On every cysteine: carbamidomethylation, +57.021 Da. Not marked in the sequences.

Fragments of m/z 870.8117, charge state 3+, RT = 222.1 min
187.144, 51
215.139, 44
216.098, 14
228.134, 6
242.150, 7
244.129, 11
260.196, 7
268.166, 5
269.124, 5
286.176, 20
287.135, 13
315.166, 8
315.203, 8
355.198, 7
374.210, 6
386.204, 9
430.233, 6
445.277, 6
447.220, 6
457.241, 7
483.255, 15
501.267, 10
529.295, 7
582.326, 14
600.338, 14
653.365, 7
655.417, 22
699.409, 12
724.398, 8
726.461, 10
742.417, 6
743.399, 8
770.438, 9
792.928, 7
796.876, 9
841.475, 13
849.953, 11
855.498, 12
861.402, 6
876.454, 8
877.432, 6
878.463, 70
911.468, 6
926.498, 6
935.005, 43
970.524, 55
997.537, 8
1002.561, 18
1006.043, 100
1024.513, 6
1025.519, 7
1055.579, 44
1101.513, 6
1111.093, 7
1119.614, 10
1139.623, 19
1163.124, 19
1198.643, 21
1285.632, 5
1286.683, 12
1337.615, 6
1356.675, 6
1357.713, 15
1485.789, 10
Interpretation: TLASQVAALGNVQAFHFEAPLNALK (0.90)
Molecular formula: C119H188N32O34 | Calculated monoisotopic mass: 2609.3966 Da | Error: +6.4 ppm | Measured neutral mass: 2609.413 Da | Order not fixed by the main ion series: T1-L2, P20-L21, N22-A23, L24-K25
Fragment ions: 187.14 -> a2 | 215.14 -> b2 | 216.10 -> int. SQ | 228.13 -> int. QV | 242.15 -> int. VAA | 260.20 -> y2 | 268.17 -> b3-18 | 269.12 -> int. ASQ-18 | 286.18 -> b3 | 287.14 -> int. ASQ | 315.17 -> int. SQV | 355.20 -> b4-18 | 386.20 -> int. ASQV | 445.28 -> y4 | 483.26 -> b5-18 | 501.27 -> b5 | 582.33 -> b6-18 | 600.34 -> b6 | 653.37 -> b7-18 | 655.42 -> y6 | 724.40 -> b8-18 | 726.46 -> y7 | 742.42 -> b8 | 743.40 -> y13(2+) | 792.93 -> y14(2+) | 849.95 -> y15(2+) | 855.50 -> b9 | 878.46 -> b17(2+) | 926.50 -> y17-17(2+) | 935.01 -> y17(2+) | 970.52 -> y18(2+) | 997.54 -> y19-17(2+) | 1002.56 -> y9 | 1006.04 -> y19(2+) | 1055.58 -> y20(2+) | 1111.09 -> y21-17(2+) | 1119.61 -> y21(2+) | 1139.62 -> y10 | 1163.12 -> y22(2+) | 1198.64 -> y23(2+) | 1286.68 -> y11 | 1357.71 -> y12 | 1485.79 -> y13

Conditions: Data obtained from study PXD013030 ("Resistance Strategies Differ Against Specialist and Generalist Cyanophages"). Recorded for this sample: organism: Synechococcus; treatment: cyanophage infection. Digest: trypsin. How were the spectra acquired? On Q Exactive, using HCD.